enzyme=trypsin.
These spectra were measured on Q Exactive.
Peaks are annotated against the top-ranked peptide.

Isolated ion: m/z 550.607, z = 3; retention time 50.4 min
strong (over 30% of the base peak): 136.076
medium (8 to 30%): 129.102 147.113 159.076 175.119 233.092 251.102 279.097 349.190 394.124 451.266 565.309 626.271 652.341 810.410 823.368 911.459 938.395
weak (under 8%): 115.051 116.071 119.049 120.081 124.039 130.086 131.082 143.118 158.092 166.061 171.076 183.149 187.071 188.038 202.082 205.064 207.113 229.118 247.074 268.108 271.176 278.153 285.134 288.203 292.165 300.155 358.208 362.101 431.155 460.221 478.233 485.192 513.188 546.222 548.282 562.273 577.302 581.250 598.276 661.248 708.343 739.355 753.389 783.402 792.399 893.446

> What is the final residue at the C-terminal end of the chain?
R (arginine).

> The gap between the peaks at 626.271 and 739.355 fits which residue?
Spacing 113.084 -> leucine or isoleucine (L/I), residue mass 113.084.

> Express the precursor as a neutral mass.
1648.799 Da = 3 × (m/z − 1.00728).

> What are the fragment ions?
175.119: y1 +R; 288.203: y2 +L; 451.266: y3 +Y; 565.309: y4 +N; 652.341: y5 +S; 753.389: y6 +T; 810.410: y7 +G; 911.459: y8 +T; 115.051: b2 +GG; 513.188: b5 +NM(ox)H; 626.271: b6 +L; 739.355: b7 +I; 158.092: y1-NH3; 271.176: y2-NH3; 548.282: y4-NH3; 792.399: y7-H2O; 893.446: y8-H2O; 562.273: b6-CH4SO; 485.192: a5; 598.276: a6; 131.082: internal TG-CO; 159.076: internal TG; 202.082: internal SN; 136.076: imm Y

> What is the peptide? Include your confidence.
- GGNM(ox)HLITGTSNYLR, 0.99
Probable co-eluting peptide: YDDMVEAMK/2 at m/z 551.23, with 147.113: y1; 278.153: y2; 279.097: b2; 349.190: y3; 394.124: b3; 478.233: y4; 577.302: y5; 708.343: y6; 823.368: y7; 938.395: y8